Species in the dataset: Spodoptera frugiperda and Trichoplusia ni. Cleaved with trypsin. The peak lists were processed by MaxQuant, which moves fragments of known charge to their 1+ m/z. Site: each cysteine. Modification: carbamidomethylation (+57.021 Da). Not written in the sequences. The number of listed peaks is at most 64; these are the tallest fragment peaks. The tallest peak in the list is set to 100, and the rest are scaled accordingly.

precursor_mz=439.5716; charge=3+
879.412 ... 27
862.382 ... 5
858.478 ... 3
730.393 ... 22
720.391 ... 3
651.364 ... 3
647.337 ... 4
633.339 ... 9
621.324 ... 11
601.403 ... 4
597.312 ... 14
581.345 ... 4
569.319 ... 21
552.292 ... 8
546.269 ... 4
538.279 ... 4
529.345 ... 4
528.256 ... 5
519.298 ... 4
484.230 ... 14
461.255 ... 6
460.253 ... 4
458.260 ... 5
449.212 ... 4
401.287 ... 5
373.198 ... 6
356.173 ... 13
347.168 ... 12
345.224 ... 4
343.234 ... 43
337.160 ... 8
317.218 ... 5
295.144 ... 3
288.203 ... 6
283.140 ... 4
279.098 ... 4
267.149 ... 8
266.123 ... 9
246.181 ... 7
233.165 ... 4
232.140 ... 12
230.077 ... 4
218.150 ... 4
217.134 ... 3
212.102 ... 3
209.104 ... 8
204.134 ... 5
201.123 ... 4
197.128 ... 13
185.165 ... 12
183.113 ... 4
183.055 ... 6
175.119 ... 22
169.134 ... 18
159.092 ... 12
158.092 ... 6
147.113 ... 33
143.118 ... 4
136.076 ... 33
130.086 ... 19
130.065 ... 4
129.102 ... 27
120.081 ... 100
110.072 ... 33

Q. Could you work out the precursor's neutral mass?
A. Taking the proton mass 1.00728 off the m/z and then multiplying by 3 gives 1315.693 Da.

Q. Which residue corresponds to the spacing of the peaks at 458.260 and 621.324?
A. Taking the difference yields 163.064, in agreement with tyrosine (Y), residue mass 163.063.

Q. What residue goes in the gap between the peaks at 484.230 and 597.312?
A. The step is 113.082; leucine or isoleucine (L/I) has residue mass 113.084 and matches it.

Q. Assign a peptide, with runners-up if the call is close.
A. {"FAHQLVYDPVK": "99%"}

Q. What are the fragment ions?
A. F immonium at 120.081 | y3 at 343.234 | Y immonium at 136.076 | H immonium at 110.072 | y1 at 147.113 | y1-H2O at 129.102 | a5 at 569.319 | y1-NH3 at 130.086 | PV-CO internal at 169.134 | b5 at 597.312 | b4 at 484.230 | b3 at 356.173 | PV internal at 197.128 | y5 at 621.324 | HQ internal at 266.123 | AHQ internal at 337.160 | AH internal at 209.104 | y2 at 246.181 | y4 at 458.260 | YD internal at 279.098 | y6 at 720.391

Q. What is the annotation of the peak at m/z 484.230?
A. m/z: 484.230 | Ion: b4 | Description: the first 4 residues (FAHQ), charge 1+

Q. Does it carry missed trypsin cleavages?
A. It has none.

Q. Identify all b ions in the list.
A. b3, b4 and b5.

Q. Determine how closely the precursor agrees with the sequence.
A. The calculated m/z comes out at 439.5714, for an error of +0.4 ppm.